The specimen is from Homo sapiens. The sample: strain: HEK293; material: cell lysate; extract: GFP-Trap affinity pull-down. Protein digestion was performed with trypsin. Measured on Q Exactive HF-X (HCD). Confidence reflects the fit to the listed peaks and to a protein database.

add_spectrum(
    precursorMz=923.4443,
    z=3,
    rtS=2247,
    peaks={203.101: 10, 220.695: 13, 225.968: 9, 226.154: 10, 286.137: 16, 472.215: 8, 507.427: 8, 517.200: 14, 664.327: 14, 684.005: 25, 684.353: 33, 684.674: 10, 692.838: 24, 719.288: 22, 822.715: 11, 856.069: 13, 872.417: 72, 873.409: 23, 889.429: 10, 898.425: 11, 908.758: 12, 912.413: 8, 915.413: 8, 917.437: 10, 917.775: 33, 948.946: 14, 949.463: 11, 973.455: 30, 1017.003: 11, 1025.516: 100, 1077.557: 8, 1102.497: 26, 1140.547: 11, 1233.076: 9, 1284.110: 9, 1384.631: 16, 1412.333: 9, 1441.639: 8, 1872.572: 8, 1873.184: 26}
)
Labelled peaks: y9 872.42, y10 +T 973.46, y11 +E 1102.50, y13^2 +PK 664.33, y14^2 +G 692.84, y20^2 1025.52, y23^2 +WND 1233.08, y24^3 +T 856.07, b2 +TT 203.10, b6 719.29, b12 1384.63, b13 +G 1441.64, b16^2 +PKE 898.43, b17^2 +T 948.95, y20-NH3^2 1017.00, b3-H2O 286.14, b4-H2O 472.22, b16-H2O^2 889.43, p-H2O^3 917.44, p-NH3^3 917.78, int. PK 226.15, int. TWND 517.20
Interpretation: TTTWNDPRVPSEGPKETPSSANGPSR
P(correct): 0.90
Modifications: none | Formula: C116H182N36O43 | Monoisotopic mass: 2767.3161 Da | Precursor error: -1.8 ppm | Bond coverage: 8 of 25 | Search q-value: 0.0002 | Observed mass: 2767.311 Da